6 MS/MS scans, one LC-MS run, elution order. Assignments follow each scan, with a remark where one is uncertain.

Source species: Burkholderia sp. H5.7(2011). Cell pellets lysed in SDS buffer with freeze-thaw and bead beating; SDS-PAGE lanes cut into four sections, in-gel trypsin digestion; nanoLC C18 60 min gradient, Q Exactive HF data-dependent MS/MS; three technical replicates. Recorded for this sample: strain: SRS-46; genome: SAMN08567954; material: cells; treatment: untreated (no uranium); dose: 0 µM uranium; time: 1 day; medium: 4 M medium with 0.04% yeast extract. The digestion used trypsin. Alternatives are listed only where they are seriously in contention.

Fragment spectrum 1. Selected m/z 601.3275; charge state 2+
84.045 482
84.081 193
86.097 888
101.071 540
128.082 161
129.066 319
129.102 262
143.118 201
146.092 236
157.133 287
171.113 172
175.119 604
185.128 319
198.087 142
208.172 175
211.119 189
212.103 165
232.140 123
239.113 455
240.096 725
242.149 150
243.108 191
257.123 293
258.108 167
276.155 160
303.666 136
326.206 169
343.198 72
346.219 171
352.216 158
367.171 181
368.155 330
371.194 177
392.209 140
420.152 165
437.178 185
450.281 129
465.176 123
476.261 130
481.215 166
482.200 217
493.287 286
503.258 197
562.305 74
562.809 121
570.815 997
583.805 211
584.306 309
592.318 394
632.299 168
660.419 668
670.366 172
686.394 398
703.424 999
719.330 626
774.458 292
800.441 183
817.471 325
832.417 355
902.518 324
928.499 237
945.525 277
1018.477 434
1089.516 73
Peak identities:
  84.045 immonium Q-NH3
  86.097 immonium L/I
  101.071 a1
  175.119 y1
  212.103 internal NP
  239.113 b2-H2O
  240.096 b2-NH3
  243.108 internal QN
  257.123 b2
  346.219 y2
  352.216 y5(2+)
  367.171 b3-H2O
  368.155 b3-NH3
  476.261 y3-NH3
  481.215 b4-H2O
  482.200 b4-NH3
  493.287 y3
  592.318 parent-H2O(2+)
  686.394 y5-NH3
  703.424 y5
  800.441 y6-NH3
  817.471 y6
  928.499 y7-NH3
  945.525 y7
Best match: QQQNPLFK[+43.0058]R (probable)
Elemental formula: C52H84N18O15; Calculated mass: 1200.6364 Da; Error: +3.4 ppm; Bonds covered: 6 of 8; Observed mass: 1200.640 Da

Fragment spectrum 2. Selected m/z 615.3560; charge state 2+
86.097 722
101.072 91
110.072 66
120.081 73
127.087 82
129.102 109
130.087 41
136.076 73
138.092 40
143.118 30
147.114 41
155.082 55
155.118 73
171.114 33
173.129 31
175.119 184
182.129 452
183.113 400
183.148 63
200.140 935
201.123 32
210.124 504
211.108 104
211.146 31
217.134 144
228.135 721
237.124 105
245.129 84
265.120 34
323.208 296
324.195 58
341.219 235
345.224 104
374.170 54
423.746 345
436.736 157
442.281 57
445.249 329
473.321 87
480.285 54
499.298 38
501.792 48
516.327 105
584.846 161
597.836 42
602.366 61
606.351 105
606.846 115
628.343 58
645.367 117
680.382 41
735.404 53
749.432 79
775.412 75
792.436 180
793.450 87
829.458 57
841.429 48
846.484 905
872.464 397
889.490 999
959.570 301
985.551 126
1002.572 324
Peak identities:
  86.097 immonium L/I
  101.072 a1
  120.081 immonium F
  143.118 internal GL-CO
  171.114 internal GL
  175.119 y1
  183.148 internal LP-CO
  200.140 a2
  210.124 b2-H2O
  211.108 b2-NH3
  211.146 internal LP
  217.134 internal PF-CO
  228.135 b2
  245.129 internal PF
  323.208 b3-H2O
  324.195 b3-NH3
  341.219 b3
  345.224 y3
  374.170 internal PFE
  436.736 y7-NH3(2+)
  445.249 y7(2+)
  499.298 y4-NH3
  501.792 y8(2+)
  516.327 y4
  606.351 parent-H2O(2+)
  606.846 parent-NH3(2+)
  628.343 y5-NH3
  645.367 y5
  775.412 y6-NH3
  792.436 y6
  872.464 y7-NH3
  889.490 y7
  985.551 y8-NH3
  1002.572 y8
Best match: QVLPFEK[+43.0058]GLR (probable)
Elemental formula: C56H92N16O15; Calculated mass: 1228.6928 Da; Error: +3.8 ppm; Bonds covered: 7 of 9; Observed mass: 1228.697 Da

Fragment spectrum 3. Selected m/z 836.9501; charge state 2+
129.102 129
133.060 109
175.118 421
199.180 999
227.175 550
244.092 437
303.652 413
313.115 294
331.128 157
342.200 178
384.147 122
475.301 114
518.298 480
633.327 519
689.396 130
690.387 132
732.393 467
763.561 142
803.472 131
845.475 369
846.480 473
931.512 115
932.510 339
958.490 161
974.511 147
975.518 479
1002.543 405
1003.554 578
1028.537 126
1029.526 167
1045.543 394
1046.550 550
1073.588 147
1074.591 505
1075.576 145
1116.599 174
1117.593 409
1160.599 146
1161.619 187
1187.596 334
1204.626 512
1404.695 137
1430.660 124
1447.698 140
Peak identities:
  175.118 y1
  199.180 a2
  227.175 b2
  342.200 b3
  518.298 y4
  633.327 y5
  732.393 y6
  845.475 y7
  974.511 y8
  1028.537 y9-NH3
  1045.543 y9
  1116.599 y10
Best match: LIDQSAAEIVDTAK[+43.0058]R (probable)
Elemental formula: C70H121N21O26; Calculated mass: 1671.8792 Da; Error: +3.9 ppm; Bonds covered: 10 of 14; Observed mass: 1671.886 Da

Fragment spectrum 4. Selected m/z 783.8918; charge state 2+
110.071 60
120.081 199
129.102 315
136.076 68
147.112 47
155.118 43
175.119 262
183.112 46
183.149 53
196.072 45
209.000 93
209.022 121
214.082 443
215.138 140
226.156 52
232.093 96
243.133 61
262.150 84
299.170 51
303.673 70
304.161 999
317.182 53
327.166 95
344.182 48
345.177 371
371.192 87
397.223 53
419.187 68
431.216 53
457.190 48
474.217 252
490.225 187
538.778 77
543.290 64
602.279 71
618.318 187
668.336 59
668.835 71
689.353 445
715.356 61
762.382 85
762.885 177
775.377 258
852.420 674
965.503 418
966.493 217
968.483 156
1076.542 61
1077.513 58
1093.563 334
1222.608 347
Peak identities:
  136.076 immonium Y
  175.119 y1
  215.138 internal TL
  304.161 y2
  345.177 y6(2+)
  419.187 y3
  474.217 b4
  490.225 y4
  538.778 y9-NH3(2+)
  602.279 b5
  618.318 y5
  689.353 y6
  715.356 b6
  775.377 parent-NH3(2+)
  852.420 y7
  965.503 y8
  1076.542 y9-NH3
  1093.563 y9
Best match: [+57.0215]-STLDQLYAKADER (uncertain); or STLD[+57.0215]QLYAKADER (outside chance)
Localization is not certain.
Observed mass: 1565.769 Da

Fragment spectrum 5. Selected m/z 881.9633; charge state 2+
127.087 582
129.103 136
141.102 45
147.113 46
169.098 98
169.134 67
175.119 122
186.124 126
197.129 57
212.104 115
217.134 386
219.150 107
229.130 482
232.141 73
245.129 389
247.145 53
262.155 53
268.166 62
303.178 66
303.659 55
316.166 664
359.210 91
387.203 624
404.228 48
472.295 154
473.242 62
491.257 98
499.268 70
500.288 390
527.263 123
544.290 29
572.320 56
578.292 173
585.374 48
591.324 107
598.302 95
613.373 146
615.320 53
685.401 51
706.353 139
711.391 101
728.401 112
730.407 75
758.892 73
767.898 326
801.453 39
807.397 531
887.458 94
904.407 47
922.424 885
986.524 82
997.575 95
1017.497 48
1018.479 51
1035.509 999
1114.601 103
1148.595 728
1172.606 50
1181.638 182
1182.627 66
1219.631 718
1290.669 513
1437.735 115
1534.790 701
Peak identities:
  175.119 y1
  212.104 b2-NH3
  217.134 internal PF-CO
  229.130 b2
  232.141 y2
  245.129 internal PF
  303.178 y3
  316.166 internal PFA
  387.203 y4-NH3
  404.228 y4
  491.257 y5
  500.288 internal PFAAL
  527.263 b5-NH3
  544.290 b5
  578.292 y6
  598.302 b6-NH3
  613.373 internal PFAALL
  615.320 b6
  706.353 y7
  711.391 b7-NH3
  758.892 y15-H2O(2+)
  767.898 y15(2+)
  807.397 y8
  904.407 y9-H2O
  922.424 y9
  1017.497 y10-H2O
  1018.479 y10-NH3
  1035.509 y10
  1148.595 y11
  1219.631 y12
  1290.669 y13
  1437.735 y14
  1534.790 y15
Best match: GK[+43.0058]PFAALLDTQSSTAGR (uncertain); or [+43.0058]-GKPFAALLDTQSSTAGR (uncertain)
Localization is not certain.
Observed mass: 1761.912 Da

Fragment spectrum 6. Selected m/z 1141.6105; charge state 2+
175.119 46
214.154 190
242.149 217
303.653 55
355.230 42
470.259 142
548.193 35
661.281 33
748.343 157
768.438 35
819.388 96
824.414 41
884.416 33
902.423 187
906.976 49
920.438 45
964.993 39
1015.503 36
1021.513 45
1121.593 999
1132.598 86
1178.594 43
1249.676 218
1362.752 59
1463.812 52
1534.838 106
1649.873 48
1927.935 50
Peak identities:
  175.119 y1
  214.154 a2
  242.149 b2
  355.230 b3
  470.259 b4
  748.343 b6
  819.388 b7
  824.414 y8
  902.423 b8-H2O
  906.976 y17(2+)
  920.438 b8
  1015.503 b9-H2O
  1121.593 y11
  1132.598 parent-H2O(2+)
  1249.676 y12
  1362.752 y13
  1463.812 y14
  1534.838 y15
  1649.873 y16
  1927.935 y18
Best match: [+57.0215]-ALIDYDATLKPSLSSAGFVTR (favoured)
Observed mass: 2281.206 Da